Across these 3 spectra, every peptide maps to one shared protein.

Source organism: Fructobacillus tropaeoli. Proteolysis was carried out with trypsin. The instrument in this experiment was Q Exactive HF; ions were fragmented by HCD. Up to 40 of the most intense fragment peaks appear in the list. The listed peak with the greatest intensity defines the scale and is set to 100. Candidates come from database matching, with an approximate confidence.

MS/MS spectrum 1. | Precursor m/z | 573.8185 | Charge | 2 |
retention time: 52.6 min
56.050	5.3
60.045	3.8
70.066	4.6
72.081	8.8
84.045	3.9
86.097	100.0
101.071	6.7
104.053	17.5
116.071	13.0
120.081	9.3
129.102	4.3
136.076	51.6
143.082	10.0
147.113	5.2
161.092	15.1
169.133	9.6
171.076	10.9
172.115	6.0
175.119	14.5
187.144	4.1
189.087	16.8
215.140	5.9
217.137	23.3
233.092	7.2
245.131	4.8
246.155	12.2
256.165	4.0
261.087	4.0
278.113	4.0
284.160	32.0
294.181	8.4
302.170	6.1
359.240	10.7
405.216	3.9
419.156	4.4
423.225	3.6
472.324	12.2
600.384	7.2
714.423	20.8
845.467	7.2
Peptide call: STLMNQLLAR (confident)
Explained peaks:
56.050	5.3 = none
60.045	3.8 = a(1)
70.066	4.6 = none
72.081	8.8 = none
84.045	3.9 = Imm-Q-NH3
86.097	100.0 = Imm-L/I
101.071	6.7 = Imm-Q
104.053	17.5 = Imm-M
116.071	13.0 = none
120.081	9.3 = none
129.102	4.3 = none
136.076	51.6 = none
143.082	10.0 = none
147.113	5.2 = none
161.092	15.1 = a(2)
169.133	9.6 = none
171.076	10.9 = b(2)-H2O
172.115	6.0 = none
175.119	14.5 = y(1)
187.144	4.1 = int(TL-CO)
189.087	16.8 = b(2)
215.140	5.9 = int(TL)
217.137	23.3 = int(LM-CO)
233.092	7.2 = none
245.131	4.8 = int(LM)
246.155	12.2 = y(2)
256.165	4.0 = none
261.087	4.0 = none
278.113	4.0 = none
284.160	32.0 = b(3)-H2O
294.181	8.4 = none
302.170	6.1 = b(3)
359.240	10.7 = y(3)
405.216	3.9 = none
419.156	4.4 = none
423.225	3.6 = none
472.324	12.2 = y(4)
600.384	7.2 = y(5)
714.423	20.8 = y(6)
845.467	7.2 = y(7)

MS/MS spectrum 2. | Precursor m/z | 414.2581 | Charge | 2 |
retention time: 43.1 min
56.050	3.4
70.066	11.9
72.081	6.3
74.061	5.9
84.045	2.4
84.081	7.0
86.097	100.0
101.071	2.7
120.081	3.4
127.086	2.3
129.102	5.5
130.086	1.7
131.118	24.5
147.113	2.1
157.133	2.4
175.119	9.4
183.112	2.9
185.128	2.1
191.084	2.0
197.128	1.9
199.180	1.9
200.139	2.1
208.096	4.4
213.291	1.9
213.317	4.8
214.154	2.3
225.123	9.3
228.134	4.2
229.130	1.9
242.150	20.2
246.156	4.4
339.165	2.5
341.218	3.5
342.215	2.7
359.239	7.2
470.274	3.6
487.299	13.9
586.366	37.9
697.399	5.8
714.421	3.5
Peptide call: LQVQLAR (confident)
Explained peaks:
56.050	3.4 = none
70.066	11.9 = none
72.081	6.3 = Imm-V
74.061	5.9 = none
84.045	2.4 = Imm-Q-NH3
84.081	7.0 = none
86.097	100.0 = Imm-L/I
101.071	2.7 = Imm-Q
120.081	3.4 = none
127.086	2.3 = none
129.102	5.5 = none
130.086	1.7 = none
131.118	24.5 = none
147.113	2.1 = none
157.133	2.4 = int(LA-CO)
175.119	9.4 = y(1)
183.112	2.9 = none
185.128	2.1 = int(LA)
191.084	2.0 = none
197.128	1.9 = none
199.180	1.9 = none
200.139	2.1 = int(QV-CO)
208.096	4.4 = none
213.291	1.9 = none
213.317	4.8 = none
214.154	2.3 = a(2)
225.123	9.3 = b(2)-NH3
228.134	4.2 = int(QV)
229.130	1.9 = y(2)-NH3
242.150	20.2 = b(2)
246.156	4.4 = y(2)
339.165	2.5 = none
341.218	3.5 = b(3)
342.215	2.7 = y(3)-NH3
359.239	7.2 = y(3)
470.274	3.6 = y(4)-NH3
487.299	13.9 = y(4)
586.366	37.9 = y(5)
697.399	5.8 = y(6)-NH3
714.421	3.5 = y(6)

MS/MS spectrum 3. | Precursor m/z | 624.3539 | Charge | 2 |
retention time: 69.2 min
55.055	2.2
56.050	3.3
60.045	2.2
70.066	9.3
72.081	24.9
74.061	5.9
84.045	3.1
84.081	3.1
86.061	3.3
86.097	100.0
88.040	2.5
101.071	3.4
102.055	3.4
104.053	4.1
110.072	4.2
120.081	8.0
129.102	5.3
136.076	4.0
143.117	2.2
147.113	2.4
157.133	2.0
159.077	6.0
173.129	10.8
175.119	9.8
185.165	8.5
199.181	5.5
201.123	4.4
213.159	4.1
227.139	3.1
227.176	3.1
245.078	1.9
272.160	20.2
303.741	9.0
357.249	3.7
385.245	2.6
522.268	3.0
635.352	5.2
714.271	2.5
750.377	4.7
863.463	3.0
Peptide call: TGLILDIFAER (confident)
Explained peaks:
55.055	2.2 = none
56.050	3.3 = none
60.045	2.2 = none
70.066	9.3 = none
72.081	24.9 = none
74.061	5.9 = a(1)
84.045	3.1 = Imm-E-H2O
84.081	3.1 = none
86.061	3.3 = none
86.097	100.0 = Imm-L/I
88.040	2.5 = Imm-D
101.071	3.4 = none
102.055	3.4 = Imm-E
104.053	4.1 = none
110.072	4.2 = none
120.081	8.0 = Imm-F
129.102	5.3 = none
136.076	4.0 = none
143.117	2.2 = none
147.113	2.4 = none
157.133	2.0 = none
159.077	6.0 = b(2)
173.129	10.8 = none
175.119	9.8 = y(1)
185.165	8.5 = none
199.181	5.5 = int(LI-CO)
201.123	4.4 = none
213.159	4.1 = none
227.139	3.1 = none
227.176	3.1 = int(LI)
245.078	1.9 = none
272.160	20.2 = b(3)
303.741	9.0 = none
357.249	3.7 = a(4)
385.245	2.6 = b(4)
522.268	3.0 = y(4)
635.352	5.2 = y(5)
714.271	2.5 = none
750.377	4.7 = y(6)
863.463	3.0 = y(7)

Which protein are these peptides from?
GTPase HflX (hflX, A0A3F3H2F8).

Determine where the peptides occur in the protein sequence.
TGLILDIFAER (110-120), LQVQLAR (128-134), STLMNQLLAR (222-231).

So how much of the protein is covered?
The covered part amounts to 28 of 435 residues (6%).